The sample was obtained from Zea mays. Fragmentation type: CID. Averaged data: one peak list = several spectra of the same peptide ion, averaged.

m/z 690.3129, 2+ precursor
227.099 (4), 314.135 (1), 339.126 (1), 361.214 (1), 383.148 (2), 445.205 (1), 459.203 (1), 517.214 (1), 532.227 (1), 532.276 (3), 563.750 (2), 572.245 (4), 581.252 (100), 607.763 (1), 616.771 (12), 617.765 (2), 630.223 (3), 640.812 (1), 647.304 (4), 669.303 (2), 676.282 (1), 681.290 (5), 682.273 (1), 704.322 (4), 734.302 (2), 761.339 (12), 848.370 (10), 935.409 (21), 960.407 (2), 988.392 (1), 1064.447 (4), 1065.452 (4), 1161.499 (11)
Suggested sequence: FAPESSGGDGGGSVR (confident, 99%)
Theoretical neutral mass: 1378.6113 Da; Explained intensity: 91%; Bond coverage: 10 of 14; Order taken from the database: S13-R15
What each peak is:
  361.214 y3
  532.276 y6
  647.304 y7
  704.322 y8
  761.339 y9
  848.370 y10
  935.409 y11
  1064.447 y12
  1161.499 y13
  581.252 y13²⁺
  616.771 y14²⁺
  445.205 b4
  532.227 b5
  676.282 b7
  459.203 y11-H2O²⁺
  572.245 y13-H2O²⁺
  607.763 y14-H2O²⁺
  681.290 precursor-H2O²⁺
  227.099 int. PE
  314.135 int. PES
  1065.452 y12 M+1